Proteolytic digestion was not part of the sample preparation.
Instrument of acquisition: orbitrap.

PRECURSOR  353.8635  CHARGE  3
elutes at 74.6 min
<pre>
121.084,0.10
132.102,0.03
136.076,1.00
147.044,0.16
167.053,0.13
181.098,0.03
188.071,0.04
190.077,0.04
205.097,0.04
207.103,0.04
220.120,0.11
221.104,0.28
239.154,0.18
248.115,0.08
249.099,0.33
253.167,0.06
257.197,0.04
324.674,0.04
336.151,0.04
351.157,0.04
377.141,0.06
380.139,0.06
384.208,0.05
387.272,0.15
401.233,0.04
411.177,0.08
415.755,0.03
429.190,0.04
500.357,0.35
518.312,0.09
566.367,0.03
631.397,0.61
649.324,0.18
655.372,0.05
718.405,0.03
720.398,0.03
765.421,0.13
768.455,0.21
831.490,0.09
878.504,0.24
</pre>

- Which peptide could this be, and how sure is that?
  YQHMLRVI, probability 99%

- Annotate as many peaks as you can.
  y1+ +I 132.102, y3+ +RV 387.272, y4+ +L 500.357, y5+ +M 631.397, y6+ +H 768.455, b3+ +YQH 429.190, b3-H2O+ 411.177, int MLR 401.233, immonium Y 136.076

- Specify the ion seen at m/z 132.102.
  The peak at m/z 132.102 is y1+: the last residue (I), charge 1+.